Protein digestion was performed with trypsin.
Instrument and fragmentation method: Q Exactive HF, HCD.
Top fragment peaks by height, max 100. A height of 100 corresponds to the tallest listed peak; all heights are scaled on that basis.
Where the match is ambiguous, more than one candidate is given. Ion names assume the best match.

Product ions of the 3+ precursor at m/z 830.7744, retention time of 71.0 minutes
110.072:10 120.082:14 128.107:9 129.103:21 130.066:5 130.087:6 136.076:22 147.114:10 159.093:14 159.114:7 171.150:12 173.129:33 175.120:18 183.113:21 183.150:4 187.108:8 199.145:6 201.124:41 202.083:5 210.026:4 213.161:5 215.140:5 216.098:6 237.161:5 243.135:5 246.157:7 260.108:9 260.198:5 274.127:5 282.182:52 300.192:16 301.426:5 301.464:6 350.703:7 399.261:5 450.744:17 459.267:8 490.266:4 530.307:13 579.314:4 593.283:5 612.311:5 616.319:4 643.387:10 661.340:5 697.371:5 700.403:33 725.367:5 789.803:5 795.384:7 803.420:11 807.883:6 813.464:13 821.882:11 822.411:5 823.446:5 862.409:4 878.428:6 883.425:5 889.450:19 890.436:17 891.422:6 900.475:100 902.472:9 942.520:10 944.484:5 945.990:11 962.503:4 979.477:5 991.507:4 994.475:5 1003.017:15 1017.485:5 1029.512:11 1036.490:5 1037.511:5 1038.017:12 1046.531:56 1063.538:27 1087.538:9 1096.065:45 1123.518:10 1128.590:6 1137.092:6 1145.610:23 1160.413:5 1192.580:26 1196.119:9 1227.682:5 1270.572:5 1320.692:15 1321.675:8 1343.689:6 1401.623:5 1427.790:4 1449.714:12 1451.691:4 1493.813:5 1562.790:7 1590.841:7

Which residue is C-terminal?
That is arginine (R).

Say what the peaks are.
175.120	y1 +R
459.267	y4 +AVN
530.307	y5 +A
643.387	y6 +L
803.420	y7 +C[Carbamidomethyl]
900.475	y8 +P
450.744	y8^2+
1063.538	y9 +Y
1192.580	y10 +E
1320.692	y11 +K
1449.714	y12 +E
725.367	y12^2+
1562.790	y13 +L
889.450	y15^2+ +NT
945.990	y16^2+ +L
1003.017	y17^2+ +N
1046.531	y18^2+ +S
1096.065	y19^2+ +V
1145.610	y20^2+ +V
1196.119	y21^2+ +T
201.124	b2 +VT
300.192	b3 +V
399.261	b4 +V
1427.790	b13
1590.841	b14 +Y
1037.511	y18-H2O^2+
1038.017	y18-NH3^2+
1087.538	y19-NH3^2+
1137.092	y20-NH3^2+
183.113	b2-H2O
282.182	b3-H2O
173.129	a2
159.114	internal VS-CO
171.150	internal VV-CO
187.108	internal VS
199.145	internal VV
202.083	internal SN
215.140	internal TL
216.098	internal NT
243.135	internal LE
136.076	immonium Y

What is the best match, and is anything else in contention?
VTVVSNLNTLEKEYPC[Carbamidomethyl]LAAVNR
Confidence: 0.99